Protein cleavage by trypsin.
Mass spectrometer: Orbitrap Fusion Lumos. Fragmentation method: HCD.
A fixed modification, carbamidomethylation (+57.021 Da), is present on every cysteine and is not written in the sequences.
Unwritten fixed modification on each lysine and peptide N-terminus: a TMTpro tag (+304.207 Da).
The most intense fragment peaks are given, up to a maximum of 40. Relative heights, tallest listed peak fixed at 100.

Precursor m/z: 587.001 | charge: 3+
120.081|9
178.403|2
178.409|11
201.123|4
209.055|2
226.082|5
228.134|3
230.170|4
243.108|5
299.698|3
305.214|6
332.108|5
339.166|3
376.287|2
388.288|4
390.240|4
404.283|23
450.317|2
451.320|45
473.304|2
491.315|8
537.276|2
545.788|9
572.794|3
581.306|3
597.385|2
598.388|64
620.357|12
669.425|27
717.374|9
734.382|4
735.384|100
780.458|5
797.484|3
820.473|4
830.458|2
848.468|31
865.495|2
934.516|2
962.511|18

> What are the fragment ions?
735.384 [b4]; 598.388 [y2]; 451.320 [y1]; 848.468 [b5]; 669.425 [y3]; 404.283 [b1]; 962.511 [b6]; 620.357 [b3]; 120.081 [imm F]; 717.374 [b4-H2O]; 491.315 [b2]; 305.214 [intact tag]; 243.108 [internal NQ]; 332.108 [internal SED]; 780.458 [y4-NH3]; 820.473 [a5]; 228.134 [internal LN]; 797.484 [y4]; 299.698 [y2++]; 830.458 [b5-H2O]; 376.287 [a1]; 934.516 [a6]; 473.304 [b2-H2O]

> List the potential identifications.
1. VSEDLNQAFK [almost certain]

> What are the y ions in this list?
y1, y2, y3 and y4.

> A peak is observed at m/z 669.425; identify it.
That's y3 at m/z 669.425, in other words the last 3 residues (AFK), charge 1+.